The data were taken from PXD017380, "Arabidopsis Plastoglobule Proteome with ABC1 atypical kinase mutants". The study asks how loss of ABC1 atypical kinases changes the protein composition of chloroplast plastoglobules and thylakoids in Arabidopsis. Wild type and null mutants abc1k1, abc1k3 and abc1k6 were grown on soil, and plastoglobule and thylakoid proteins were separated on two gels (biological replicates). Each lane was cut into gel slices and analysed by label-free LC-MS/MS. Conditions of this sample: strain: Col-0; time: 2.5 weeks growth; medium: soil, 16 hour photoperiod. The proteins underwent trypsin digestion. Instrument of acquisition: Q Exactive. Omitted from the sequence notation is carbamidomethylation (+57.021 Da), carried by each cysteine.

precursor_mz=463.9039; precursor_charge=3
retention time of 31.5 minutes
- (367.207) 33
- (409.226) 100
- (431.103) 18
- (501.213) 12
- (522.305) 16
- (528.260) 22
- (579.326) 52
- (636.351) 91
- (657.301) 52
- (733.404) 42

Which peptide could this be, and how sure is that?
GVSHFEPGGLSFR
Assignment confidence: 99%

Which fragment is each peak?
409.226 y3 +SFR | 522.305 y4 +L | 579.326 y5 +G | 636.351 y6 +G | 733.404 y7 +P | 367.207 y7^2 | 528.260 b5 | 657.301 b6 +E | 501.213 int(SHFE)